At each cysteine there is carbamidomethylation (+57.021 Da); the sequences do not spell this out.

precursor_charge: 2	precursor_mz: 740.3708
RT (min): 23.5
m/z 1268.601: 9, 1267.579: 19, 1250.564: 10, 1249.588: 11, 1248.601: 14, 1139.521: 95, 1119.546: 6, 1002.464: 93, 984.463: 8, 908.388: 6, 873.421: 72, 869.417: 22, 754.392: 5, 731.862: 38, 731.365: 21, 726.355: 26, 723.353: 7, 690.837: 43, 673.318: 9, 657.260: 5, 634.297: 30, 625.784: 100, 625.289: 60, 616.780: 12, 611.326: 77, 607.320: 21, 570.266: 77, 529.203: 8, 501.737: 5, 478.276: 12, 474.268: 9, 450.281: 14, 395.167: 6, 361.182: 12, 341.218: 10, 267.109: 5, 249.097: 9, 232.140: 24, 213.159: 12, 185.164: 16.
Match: VLQHEFDHLEGR
ID confidence: 0.99
Other candidates: nothing close
Calculated mass: 1478.7266 Da; Matched intensity: 94%; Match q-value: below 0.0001; Protein match: Peptide deformylase (def, A0A0D8FST1); Organism: Ferrimicrobium acidiphilum; Neutral mass: 1478.727 Da
Interpreted peaks: 232.14: y2 +GR | 361.18: y3 +E | 474.27: y4 +L | 611.33: y5 +H | 726.36: y6 +D | 873.42: y7 +F | 1002.46: y8 +E | 501.74: y8²⁺ | 1139.52: y9 +H | 570.27: y9²⁺ | 1267.58: y10 +Q | 634.30: y10²⁺ | 690.84: y11²⁺ +L | 213.16: b2 +VL | 341.22: b3 +Q | 478.28: b4 +H | 607.32: b5 +E | 754.39: b6 +F | 869.42: b7 +D | 1119.55: b9 +HL | 1248.60: b10 +E | 984.46: y8-H2O | 1250.56: y10-NH3 | 625.29: y10-H2O²⁺ | 625.78: y10-NH3²⁺ | 185.16: a2 | 450.28: a4 | 731.37: parent-H2O²⁺ | 731.86: parent-NH3²⁺ | 249.10: HE-H2O internal | 267.11: HE internal | 395.17: QHE internal | 529.20: HEFD internal

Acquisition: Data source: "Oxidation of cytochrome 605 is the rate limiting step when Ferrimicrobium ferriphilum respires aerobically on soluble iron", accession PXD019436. In terms of species, the sample is from Ferrimicrobium acidiphilum DSM 19497. The sample: strain: DSM 19497; material: cells. enzyme=trypsin. The spectra come from Orbitrap Fusion, and fragmentation was by HCD.